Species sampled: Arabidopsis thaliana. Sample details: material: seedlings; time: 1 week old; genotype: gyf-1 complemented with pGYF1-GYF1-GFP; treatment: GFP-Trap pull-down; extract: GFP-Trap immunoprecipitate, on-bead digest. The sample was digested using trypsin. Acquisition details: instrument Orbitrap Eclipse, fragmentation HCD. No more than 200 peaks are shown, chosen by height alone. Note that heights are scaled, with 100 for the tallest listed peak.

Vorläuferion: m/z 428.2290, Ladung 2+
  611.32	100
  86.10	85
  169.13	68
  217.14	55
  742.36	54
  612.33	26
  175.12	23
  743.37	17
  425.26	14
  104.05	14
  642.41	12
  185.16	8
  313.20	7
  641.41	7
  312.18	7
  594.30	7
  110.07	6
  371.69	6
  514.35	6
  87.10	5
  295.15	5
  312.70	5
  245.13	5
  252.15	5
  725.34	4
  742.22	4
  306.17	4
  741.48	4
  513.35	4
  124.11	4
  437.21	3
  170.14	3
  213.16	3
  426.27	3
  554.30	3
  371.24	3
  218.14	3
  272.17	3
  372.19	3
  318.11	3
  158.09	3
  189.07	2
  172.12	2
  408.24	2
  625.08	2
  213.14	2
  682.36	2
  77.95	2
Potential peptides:
1) IMGEIHR (0.65)
2) LMGEIHR (0.30)
Measured neutral mass: 854.443 Da
Peak labels under the best match:
imm(L/I)	86.10
imm(L/I) M+1	87.10
imm(M)	104.05
imm(H)	110.07
y1-NH3+	158.09
y1+	175.12
MG internal	189.07
a2+	217.14
a2+ M+1	218.14
b2+	245.13
y2-NH3+	295.15
y5++	306.17
y2+	312.18
MGE internal	318.11
y6++	371.69
y6++ M+1	372.19
y3-NH3+	408.24
y3+	425.26
y3+ M+1	426.27
GEIH internal	437.21
y4+	554.30
y5-NH3+	594.30
y5+	611.32
y5+ M+1	612.33
y6-NH3+	725.34
y6+	742.36
y6+ M+1	743.37